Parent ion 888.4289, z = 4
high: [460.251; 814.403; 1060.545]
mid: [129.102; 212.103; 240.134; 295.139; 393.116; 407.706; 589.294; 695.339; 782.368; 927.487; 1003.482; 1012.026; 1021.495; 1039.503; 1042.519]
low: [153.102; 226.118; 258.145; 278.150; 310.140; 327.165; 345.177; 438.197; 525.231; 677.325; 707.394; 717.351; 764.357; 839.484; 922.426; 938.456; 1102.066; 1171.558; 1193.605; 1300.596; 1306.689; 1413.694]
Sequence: EKSPPDQSAVPNT[Phospho]PPSTPVKLEEDLPQEPTSR
Match probability: 0.98
Molecular formula: C149H241N40O58P; Monoisotopic mass: 3549.6876 Da; Mass error: -0.3 ppm; Explained intensity: 78%; Bonds covered: 15 of 31; Protein: Alpha-adducin (Add1, Q9QYC0); Observed mass: 3549.686 Da
Peak annotations:
460.25,y4
589.29,y5
717.35,y6
814.40,y7
407.71,y7 2+
927.49,y8
1042.52,y9
1171.56,y10
1300.60,y11
1413.69,y12
1012.03,y18 2+
1060.55,y19 2+
258.15,b2
345.18,b3
782.37,b7
1039.50,b10
1102.07,y20-H3PO4 2+
240.13,b2-H2O
327.17,b3-H2O
764.36,b7-H2O
922.43,b9-H2O
1021.50,b10-H2O
212.10,PN internal
226.12,PQ internal
310.14,PPD internal
393.12,PNT[Phospho] internal
438.20,PPDQ internal
525.23,PPDQS internal

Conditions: Sample organism: Mus musculus. Sample conditions: extract: phosphopeptides (titanium dioxide enrichment). Proteolysis was carried out with trypsin. MS/MS acquired on Q Exactive.